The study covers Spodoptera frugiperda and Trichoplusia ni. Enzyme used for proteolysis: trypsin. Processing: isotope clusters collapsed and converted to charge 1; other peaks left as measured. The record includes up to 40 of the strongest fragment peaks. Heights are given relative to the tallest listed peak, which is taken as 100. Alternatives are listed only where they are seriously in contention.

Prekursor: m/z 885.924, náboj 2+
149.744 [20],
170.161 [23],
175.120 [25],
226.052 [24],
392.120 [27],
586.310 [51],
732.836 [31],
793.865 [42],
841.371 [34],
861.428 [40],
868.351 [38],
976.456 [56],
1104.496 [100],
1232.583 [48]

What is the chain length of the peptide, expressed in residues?
15 residues long.

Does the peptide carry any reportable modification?
No.

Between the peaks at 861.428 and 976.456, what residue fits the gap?
For a gap of 115.028, the match is aspartate (D), with residue mass 115.027.

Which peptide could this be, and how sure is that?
{"LAPEQQQDSTSPQWR": "almost certain"}

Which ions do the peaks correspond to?
175.120 [y1], 586.310 [y4], 793.865 [y13^2], 861.428 [y7], 976.456 [y8], 1104.496 [y9], 1232.583 [y10]

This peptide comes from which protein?
Protein sprint isoform X1 (LOC113495606, A0A7E5VPG1, Trichoplusia ni), residues 1338 to 1352.

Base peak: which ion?
m/z 1104.496 is identified as y9, representing the last 9 residues (QDSTSPQWR), charge 1+.

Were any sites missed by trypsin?
There are none.

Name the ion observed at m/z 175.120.
m/z 175.120 is labelled y1, which refers to the last residue (R), charge 1+.